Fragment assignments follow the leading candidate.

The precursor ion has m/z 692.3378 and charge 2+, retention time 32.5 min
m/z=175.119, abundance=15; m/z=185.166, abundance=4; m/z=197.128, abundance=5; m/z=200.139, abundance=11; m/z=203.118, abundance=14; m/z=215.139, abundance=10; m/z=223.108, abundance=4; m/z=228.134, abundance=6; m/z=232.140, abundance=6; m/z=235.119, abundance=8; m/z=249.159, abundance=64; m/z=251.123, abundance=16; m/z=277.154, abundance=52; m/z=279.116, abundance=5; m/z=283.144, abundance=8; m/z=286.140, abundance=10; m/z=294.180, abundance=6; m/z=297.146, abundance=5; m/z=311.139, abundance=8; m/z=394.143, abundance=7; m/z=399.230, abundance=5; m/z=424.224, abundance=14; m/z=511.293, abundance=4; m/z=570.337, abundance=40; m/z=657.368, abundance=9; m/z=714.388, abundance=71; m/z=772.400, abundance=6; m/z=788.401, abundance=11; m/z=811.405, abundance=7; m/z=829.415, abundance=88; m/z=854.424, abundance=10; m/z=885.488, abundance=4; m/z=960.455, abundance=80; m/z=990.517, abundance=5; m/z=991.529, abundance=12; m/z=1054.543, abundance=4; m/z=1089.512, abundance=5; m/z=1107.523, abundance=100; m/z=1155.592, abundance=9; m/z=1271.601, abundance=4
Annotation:
175.119 y1
249.159 a2
251.123 int. FM-CO
277.154 b2
279.116 int. FM
283.144 int. YF-CO
311.139 int. YF
394.143 int. FMD
424.224 b3
570.337 y5
657.368 y6
714.388 y7
811.405 y8-H2O
829.415 y8
960.455 y9
1089.512 y10-H2O
1107.523 y10
ID: LYFMDGSPQAVR
Probability correct: 0.99
Modified residues: none | Chemical formula: C62H94N16O18S | Theoretical neutral mass: 1382.6653 Da | Matched intensity: 79% | Bonds covered: 7 of 11 | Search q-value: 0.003 | Specificity: one end was not made by the enzyme | Residues the ladder does not order: L1-Y2, P8-V11

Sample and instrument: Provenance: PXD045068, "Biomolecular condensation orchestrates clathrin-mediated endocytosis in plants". Organism(s): Arabidopsis thaliana. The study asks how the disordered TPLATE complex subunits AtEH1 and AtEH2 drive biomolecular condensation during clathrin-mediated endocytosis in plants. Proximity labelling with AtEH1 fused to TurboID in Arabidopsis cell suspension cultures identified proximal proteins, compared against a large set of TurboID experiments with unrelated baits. Experimental condition: strain: PSB-D; material: cell suspension culture. Enzymatic digestion was performed using trypsin. Spectra were acquired on Q Exactive.